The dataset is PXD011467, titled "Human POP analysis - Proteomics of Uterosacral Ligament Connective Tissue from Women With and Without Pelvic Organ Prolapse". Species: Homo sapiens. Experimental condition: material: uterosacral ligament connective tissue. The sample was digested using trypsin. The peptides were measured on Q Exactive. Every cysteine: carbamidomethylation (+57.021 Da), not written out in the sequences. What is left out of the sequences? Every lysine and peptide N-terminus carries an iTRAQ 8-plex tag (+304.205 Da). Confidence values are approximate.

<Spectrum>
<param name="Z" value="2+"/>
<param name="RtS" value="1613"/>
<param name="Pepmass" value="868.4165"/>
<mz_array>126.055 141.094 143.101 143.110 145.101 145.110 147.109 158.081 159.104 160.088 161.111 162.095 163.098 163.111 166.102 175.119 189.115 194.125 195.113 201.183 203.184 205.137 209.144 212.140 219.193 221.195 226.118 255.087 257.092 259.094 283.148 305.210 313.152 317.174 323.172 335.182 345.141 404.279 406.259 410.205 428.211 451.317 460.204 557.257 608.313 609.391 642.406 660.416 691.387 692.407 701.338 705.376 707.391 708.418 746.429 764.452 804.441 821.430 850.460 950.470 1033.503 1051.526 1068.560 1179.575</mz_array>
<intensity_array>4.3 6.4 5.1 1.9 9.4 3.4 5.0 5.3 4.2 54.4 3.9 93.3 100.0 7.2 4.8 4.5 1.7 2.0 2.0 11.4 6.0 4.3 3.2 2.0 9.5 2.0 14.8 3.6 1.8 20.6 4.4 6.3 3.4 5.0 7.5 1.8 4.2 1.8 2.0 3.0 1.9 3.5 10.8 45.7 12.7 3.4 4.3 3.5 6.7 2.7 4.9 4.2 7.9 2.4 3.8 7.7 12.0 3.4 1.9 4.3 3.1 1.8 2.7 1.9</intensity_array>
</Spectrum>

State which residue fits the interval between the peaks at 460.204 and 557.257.
Difference 97.053, in line with proline (P) (residue mass 97.053).

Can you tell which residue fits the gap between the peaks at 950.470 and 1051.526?
The interval measures 101.056 and matches threonine (T), residue mass 101.048.

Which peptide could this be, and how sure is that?
TSDVNETQPPQSE, probability 0.99

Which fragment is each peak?
557.257 y5+
608.313 b3+
460.204 y4+
707.391 b4+
305.210 tag ion
950.470 b6+
345.141 y3-H2O+
821.430 b5+
1033.503 b7-H2O+
406.259 b1+
1179.575 b8+
1051.526 b7+